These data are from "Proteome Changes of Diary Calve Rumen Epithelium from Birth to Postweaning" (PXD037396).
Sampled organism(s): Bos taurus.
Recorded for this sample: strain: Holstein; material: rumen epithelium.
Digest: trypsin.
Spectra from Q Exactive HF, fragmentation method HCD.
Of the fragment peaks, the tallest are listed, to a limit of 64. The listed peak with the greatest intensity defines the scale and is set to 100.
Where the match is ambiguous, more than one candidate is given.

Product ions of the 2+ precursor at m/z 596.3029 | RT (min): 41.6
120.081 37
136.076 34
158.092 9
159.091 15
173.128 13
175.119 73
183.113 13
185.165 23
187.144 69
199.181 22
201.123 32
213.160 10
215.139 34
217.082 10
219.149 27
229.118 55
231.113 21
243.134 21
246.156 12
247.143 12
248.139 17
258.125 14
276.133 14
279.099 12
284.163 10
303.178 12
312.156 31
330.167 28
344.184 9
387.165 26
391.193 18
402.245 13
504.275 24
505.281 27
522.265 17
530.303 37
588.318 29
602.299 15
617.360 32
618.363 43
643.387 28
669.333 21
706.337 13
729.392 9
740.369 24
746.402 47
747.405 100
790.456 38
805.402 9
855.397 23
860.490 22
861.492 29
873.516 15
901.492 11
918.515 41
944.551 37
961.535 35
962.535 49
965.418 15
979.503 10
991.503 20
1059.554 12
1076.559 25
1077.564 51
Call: VTWVDLTSDR, highly likely, 90%
Formula: C52H82N14O18 | Mass error: -1.6 ppm | Share of listed intensity explained: 11% | Backbone bonds with an ion: 4 of 9 | From protein: Thioredoxin reductase 2, mitochondrial (TXNRD2, Q9N2I8) | Species: Bos taurus | Measured neutral mass: 1190.591 Da
Labelled peaks:
y1	175.119
y6	706.337
y7	805.402
b2	201.123
y1-NH3	158.092
b2-H2O	183.113
a2	173.128
W immonium	159.091